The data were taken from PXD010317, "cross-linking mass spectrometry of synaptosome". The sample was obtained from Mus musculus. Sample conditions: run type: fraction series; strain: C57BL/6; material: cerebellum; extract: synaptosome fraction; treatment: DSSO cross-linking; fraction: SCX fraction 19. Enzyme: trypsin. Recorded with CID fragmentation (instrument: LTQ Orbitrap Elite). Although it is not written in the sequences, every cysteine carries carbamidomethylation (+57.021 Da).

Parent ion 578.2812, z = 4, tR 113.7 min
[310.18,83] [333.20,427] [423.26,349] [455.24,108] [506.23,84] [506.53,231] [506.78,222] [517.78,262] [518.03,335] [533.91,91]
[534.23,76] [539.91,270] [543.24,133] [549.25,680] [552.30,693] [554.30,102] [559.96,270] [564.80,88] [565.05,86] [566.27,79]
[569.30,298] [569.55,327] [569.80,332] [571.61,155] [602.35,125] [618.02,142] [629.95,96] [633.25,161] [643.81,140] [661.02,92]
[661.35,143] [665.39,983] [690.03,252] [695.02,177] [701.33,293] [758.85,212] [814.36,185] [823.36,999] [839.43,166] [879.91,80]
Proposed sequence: MKEDEPWRITDN[Deamidated]ELELYK (highly likely, 90%)
Chemical formula: C102H156N24O35S; Bond coverage: 8 of 17; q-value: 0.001; Taxon: Mus musculus; Observed mass: 2309.096 Da; Residues whose order the peaks leave open: M1-E5, P6-T10, Y17-K18
Annotation:
310.18	y2
423.26	y3
552.30	y4
665.39	y5
333.20	y5^2+
455.24	y7^2+
839.43	y13^2+
559.96	y13^3+
633.25	b5
643.81	b10^2+
701.33	b11^2+
758.85	b12^2+
506.23	b12^3+
823.36	b13^2+
549.25	b13^3+
879.91	b14^2+
629.95	b15^3+
814.36	b13-H2O^2+